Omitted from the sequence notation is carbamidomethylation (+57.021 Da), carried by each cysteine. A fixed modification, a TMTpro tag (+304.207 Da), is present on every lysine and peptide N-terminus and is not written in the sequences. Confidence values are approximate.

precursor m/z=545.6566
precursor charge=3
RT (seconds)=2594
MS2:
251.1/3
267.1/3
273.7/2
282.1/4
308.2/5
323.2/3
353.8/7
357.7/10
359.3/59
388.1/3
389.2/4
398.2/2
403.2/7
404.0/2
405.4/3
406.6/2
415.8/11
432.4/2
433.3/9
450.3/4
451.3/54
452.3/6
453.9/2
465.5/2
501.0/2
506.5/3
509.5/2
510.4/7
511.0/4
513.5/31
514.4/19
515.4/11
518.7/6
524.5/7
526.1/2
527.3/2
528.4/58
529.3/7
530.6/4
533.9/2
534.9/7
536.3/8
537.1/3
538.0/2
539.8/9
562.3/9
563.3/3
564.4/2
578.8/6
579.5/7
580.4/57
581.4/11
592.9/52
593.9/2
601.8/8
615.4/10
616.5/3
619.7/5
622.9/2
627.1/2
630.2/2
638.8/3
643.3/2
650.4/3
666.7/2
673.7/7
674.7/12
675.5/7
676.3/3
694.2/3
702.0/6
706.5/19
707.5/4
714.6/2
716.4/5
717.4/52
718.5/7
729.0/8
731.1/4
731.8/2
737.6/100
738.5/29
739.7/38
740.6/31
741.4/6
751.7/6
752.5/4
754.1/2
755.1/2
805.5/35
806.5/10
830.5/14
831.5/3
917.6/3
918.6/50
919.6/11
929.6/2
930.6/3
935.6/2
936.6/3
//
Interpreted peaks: y1 +K 451.3 | y2 +E 580.4 | y3 +H 717.4 | y3²⁺ 359.3 | y4 +L 830.5 | y4²⁺ 415.8 | y5 +V 929.6 | y7²⁺ +LC 601.8 | b1 +Q 433.3 | b3 +LC 706.5 | b4 +V 805.5 | b5 +L 918.6 | b6²⁺ +H 528.4 | b7²⁺ +E 592.9 | y2-H2O 562.3 | precursor-H2O³⁺ 539.8 | y1 iso1 452.3 | y2 iso1 581.4 | b3 iso1 707.5 | y3 iso1 718.5 | b4 iso1 806.5 | y4 iso1 831.5 | b5 iso1 919.6
Candidate: QLCVLHEK
Probability: 99%
Other possibilities: -
Elemental formula: C60[13C]14H125N15[15N]4O19S
Theoretical neutral mass: 1633.9471 Da
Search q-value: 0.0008
Protein match: Albumin (ALB, P02768)
Residues: 483-490
Precursor neutral mass: 1633.948 Da
Specificity: one end was not made by the enzyme

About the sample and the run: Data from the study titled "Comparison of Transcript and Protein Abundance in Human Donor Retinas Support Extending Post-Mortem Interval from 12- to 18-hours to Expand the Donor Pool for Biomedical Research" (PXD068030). Species of origin: Homo sapiens. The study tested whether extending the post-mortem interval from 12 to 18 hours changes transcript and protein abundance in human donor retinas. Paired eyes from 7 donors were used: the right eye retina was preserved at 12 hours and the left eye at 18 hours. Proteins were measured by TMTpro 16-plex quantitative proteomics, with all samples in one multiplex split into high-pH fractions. The enzyme used for digestion was trypsin. Instrument and fragmentation method: Orbitrap Eclipse, CID. Fragment m/z values are accurate only to about 0.5.